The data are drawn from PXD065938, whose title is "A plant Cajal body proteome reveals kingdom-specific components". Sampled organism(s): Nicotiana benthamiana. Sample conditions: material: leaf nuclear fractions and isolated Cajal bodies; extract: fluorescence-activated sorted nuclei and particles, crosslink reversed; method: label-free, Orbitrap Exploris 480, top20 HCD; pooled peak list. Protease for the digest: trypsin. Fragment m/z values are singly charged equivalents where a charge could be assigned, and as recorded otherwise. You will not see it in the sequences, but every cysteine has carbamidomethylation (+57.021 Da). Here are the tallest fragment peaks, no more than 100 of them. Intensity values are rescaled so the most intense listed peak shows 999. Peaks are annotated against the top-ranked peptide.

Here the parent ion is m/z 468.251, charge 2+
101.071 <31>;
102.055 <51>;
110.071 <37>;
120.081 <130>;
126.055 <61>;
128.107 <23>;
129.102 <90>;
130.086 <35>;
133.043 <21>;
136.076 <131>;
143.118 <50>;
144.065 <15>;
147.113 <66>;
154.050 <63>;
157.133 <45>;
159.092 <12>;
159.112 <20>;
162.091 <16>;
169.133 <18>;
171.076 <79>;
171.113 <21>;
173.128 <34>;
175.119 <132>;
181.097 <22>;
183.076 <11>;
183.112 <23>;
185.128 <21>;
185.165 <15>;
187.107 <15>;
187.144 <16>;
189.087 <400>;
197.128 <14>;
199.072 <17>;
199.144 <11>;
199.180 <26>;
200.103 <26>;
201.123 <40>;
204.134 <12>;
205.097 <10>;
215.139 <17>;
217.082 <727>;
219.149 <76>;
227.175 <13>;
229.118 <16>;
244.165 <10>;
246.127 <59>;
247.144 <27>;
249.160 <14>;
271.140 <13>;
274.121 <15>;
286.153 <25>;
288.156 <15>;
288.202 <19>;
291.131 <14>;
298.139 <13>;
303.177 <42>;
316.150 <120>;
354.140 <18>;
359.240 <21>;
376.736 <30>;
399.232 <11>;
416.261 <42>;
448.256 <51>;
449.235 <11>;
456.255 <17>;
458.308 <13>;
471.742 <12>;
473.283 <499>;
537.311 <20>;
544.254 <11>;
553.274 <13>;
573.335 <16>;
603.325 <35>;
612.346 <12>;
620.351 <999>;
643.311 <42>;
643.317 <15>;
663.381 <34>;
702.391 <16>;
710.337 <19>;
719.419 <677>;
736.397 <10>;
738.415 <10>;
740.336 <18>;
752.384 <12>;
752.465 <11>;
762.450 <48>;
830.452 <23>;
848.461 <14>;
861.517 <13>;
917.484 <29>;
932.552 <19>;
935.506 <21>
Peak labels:
| m/z | ion |
|---|---|
| 620.351 | y5 |
| 217.082 | b2 |
| 719.419 | y6 |
| 473.283 | y4 |
| 189.087 | a2 |
| 175.119 | y1 |
| 120.081 | imm(F) |
| 316.150 | b3 |
| 219.149 | int VF-CO |
| 102.055 | imm(E) |
| 143.118 | int GL-CO |
| 416.261 | y3 |
| 303.177 | y2 |
| 201.123 | int EV-CO |
| 603.325 | y5-NH3 |
| 101.071 | imm(Q) |
| 247.144 | int VF |
| 286.153 | y2-NH3 |
| 830.452 | y7-H2O |
| 171.113 | int GL |
| 456.255 | y4-NH3 |
| 199.072 | b2-H2O |
| 702.391 | y6-NH3 |
| 229.118 | int EV |
| 288.156 | a3 |
| 848.461 | y7 |
| 298.139 | b3-H2O |
| 399.232 | y3-NH3 |
| 205.097 | int FG |
Peptide candidates:
  SEVFGLQR (near certain)
Modified residues: none
Chemical formula: C41H66N12O13
Intensity explained: 72%
Backbone bonds with an ion: 7 of 7